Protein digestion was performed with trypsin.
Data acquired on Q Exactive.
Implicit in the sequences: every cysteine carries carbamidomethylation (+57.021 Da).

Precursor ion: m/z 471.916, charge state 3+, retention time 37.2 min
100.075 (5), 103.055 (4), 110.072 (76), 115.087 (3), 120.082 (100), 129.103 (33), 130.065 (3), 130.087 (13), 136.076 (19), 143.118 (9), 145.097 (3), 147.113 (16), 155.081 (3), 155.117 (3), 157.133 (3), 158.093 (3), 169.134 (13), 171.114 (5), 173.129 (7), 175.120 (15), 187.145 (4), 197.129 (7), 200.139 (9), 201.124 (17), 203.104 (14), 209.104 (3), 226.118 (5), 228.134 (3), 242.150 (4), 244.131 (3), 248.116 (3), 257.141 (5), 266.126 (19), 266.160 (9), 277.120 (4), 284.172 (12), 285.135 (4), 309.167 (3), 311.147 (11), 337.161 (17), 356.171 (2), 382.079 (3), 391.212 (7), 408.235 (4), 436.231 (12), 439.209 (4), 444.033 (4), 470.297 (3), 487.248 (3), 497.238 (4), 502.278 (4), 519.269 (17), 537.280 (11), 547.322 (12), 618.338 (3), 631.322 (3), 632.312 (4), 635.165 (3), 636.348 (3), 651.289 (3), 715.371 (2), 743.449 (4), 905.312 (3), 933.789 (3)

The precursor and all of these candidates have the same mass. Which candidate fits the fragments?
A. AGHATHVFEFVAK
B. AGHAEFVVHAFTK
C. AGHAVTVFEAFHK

AGHAVTVFEAFHK, option C. Matched b and y ion counts: 3 for A, 3 for B and 9 for C.

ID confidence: very strong
Identified fragments: 120.082 immonium F, 110.072 immonium H, 129.103 y1-H2O, 266.126 b3, 201.124 int VT, 519.269 b6-H2O, 337.161 b4, 147.113 y1, 130.087 y1-NH3, 284.172 y2, 436.231 b5, 537.280 b6, 266.160 y2-H2O, 143.118 int AV-CO, 173.129 int VT-CO, 171.114 int AV, 257.141 int FH-CO, 502.278 y4, 277.120 int FE, 285.135 int FH, 408.235 a5, 618.338 b7-H2O, 209.104 int HA, 248.116 b3-H2O, 631.322 y5, 309.167 a4, 636.348 b7, 356.171 int AFH